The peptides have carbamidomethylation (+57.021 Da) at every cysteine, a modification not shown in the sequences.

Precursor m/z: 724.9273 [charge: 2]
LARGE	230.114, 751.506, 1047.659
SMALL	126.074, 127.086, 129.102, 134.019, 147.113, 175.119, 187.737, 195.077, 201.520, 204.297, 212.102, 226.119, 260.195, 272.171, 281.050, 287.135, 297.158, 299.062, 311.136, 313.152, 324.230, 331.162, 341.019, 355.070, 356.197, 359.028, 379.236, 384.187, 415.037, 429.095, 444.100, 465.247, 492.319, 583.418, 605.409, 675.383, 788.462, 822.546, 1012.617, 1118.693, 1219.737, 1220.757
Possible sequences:
- TQTAPQAPAPIIIK, 0.99
Formula: C66H113N17O19
Calculated mass: 1447.8399 Da
Mass error: +0.1 ppm
Share of listed intensity explained: 81%
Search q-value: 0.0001
Source protein: Transmembrane protein 256 homolog isoform X1 (LOC113507694, A0A7E5X1T9)
Neutral mass: 1447.840 Da
Interpreted peaks: 129.102 [y1-H2O], 147.113 [y1], 212.102 [b2-H2O], 226.119 [PQ internal], 230.114 [b2], 260.195 [y2], 297.158 [APQ internal], 313.152 [b3-H2O], 324.230 [PII internal], 331.162 [b3], 379.236 [PAPI internal], 384.187 [b4-H2O], 465.247 [PQAPA internal], 492.319 [PAPII internal], 583.418 [y5], 751.506 [y7], 822.546 [y8], 1047.659 [y10], 1118.693 [y11], 1219.737 [y12]

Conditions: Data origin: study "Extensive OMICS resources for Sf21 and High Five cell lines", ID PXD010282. The study covers Spodoptera frugiperda and Trichoplusia ni. Experimental condition: strain: High Five; material: cells; extract: tryptic peptides, high pH reversed-phase prefractionated; method: MaxQuant Andromeda peak list, HCD FTMS. Digestion was done with trypsin. Charge deconvolution was applied to those fragments whose charge was readable.